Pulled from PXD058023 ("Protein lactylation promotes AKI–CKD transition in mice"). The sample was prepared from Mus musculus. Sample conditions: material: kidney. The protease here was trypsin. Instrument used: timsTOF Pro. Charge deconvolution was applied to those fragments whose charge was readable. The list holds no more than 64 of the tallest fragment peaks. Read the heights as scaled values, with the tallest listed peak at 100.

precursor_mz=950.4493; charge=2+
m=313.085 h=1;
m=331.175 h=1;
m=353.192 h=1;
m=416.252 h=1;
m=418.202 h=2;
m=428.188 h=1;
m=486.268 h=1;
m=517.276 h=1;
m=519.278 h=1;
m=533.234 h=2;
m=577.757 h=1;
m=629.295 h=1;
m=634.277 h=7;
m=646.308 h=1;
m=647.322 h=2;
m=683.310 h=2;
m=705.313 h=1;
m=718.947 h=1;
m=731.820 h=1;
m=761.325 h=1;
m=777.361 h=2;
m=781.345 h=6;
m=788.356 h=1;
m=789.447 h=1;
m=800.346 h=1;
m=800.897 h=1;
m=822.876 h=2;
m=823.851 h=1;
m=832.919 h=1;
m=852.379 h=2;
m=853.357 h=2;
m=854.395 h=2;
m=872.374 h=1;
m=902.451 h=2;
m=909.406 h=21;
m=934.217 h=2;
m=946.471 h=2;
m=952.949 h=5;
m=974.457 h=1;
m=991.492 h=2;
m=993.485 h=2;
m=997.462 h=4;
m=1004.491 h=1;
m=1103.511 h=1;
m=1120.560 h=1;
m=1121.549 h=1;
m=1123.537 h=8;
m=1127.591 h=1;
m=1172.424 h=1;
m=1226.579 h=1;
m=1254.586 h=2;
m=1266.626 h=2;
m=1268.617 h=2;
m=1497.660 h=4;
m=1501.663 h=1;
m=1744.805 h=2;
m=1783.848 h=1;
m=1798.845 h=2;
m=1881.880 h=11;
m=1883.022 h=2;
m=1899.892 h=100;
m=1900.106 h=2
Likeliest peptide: GVVFNEMK[+86.0368]GAFTDNER
Estimated probability: 90%
Calculated mass: 1898.8833 Da
Precursor mass error: +0.4 ppm
Explained intensity: 70%
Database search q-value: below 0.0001
Taxon: Mus musculus
Neutral mass: 1898.884 Da
Annotation:
418.202 → y_3 +NER
533.234 → y_4 +D
634.277 → y_5 +T
781.345 → y_6 +F
852.379 → y_7 +A
909.406 → y_8 +G
1123.537 → y_9 +K[+86.0368]
1254.586 → y_10 +M
1497.660 → y_12 +NE
822.876 → y_13^2+ +F
517.276 → b_5
646.308 → b_6 +E
777.361 → b_7 +M
991.492 → b_8 +K[+86.0368]
1266.626 → b_11 +GAF
683.310 → y_11-H2O^2+
629.295 → b_6-NH3
974.457 → b_8-NH3
854.395 → b_15-H2O^2+
1899.892 → precursor